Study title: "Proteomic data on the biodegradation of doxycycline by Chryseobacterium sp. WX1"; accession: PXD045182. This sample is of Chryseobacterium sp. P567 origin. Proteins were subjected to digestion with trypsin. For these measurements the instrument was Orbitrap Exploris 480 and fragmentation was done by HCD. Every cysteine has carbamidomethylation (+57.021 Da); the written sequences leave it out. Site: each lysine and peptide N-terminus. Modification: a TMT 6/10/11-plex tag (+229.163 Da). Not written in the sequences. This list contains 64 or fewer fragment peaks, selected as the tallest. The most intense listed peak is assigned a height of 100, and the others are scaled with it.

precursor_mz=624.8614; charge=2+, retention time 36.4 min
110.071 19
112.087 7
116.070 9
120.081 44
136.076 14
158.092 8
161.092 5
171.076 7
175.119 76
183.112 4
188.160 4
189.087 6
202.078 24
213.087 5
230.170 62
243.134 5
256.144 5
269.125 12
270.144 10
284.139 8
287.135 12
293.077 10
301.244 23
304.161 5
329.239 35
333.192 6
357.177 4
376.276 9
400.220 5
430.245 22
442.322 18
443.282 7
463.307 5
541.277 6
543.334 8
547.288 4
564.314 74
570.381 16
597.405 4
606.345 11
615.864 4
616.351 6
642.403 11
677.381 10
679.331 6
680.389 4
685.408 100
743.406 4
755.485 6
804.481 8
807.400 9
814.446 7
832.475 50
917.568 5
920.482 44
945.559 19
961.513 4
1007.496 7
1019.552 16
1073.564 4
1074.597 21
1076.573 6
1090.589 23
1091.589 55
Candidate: VLQDFIER
Probability: 99%
PTMs: only the fixed ones
Molecular formula: C54[13C]4H94N13[15N]O16
Mass error: +0.5 ppm
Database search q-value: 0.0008
Measured neutral mass: 1247.708 Da
Fragment ions: {"imm(R-NH3)": 112.087, "imm(F)": 120.081, "y1-NH3": 158.092, "y1": 175.119, "whole tag": 230.170, "internal IE": 243.134, "y2-NH3": 287.135, "a1": 301.244, "y2": 304.161, "b1": 329.239, "internal LQD": 357.177, "y3-NH3": 400.220, "b2": 442.322, "y4-NH3": 547.288, "y4": 564.314, "b3": 570.381, "parent-NH3(2+)": 616.351, "b4": 685.408, "a5": 804.481, "y6": 807.400, "b5": 832.475, "a6": 917.568, "y7": 920.482, "b6": 945.559, "b7": 1074.597}